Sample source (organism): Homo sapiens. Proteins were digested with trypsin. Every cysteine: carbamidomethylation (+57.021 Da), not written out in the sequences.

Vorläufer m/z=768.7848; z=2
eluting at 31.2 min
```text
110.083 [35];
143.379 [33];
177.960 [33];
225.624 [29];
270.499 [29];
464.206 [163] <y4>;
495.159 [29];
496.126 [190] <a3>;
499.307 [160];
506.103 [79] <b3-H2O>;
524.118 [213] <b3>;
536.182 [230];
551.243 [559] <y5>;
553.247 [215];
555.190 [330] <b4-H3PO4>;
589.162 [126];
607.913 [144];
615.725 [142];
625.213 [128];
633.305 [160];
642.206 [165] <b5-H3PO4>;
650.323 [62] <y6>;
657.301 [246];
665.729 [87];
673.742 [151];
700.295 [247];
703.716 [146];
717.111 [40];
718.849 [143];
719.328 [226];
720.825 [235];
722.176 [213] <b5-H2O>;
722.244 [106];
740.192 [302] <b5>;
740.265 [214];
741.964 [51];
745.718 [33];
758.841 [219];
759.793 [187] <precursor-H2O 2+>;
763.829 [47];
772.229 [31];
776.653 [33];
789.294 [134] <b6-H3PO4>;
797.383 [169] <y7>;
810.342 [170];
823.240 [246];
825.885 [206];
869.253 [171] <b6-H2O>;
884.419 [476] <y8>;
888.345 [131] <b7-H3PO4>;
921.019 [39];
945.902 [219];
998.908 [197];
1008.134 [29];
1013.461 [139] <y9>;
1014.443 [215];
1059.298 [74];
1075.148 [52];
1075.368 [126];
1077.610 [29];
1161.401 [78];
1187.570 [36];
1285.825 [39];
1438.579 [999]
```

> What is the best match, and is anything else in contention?
S[+79.9663]LY[+79.9663]ESFVSSSDR
Probability: 99%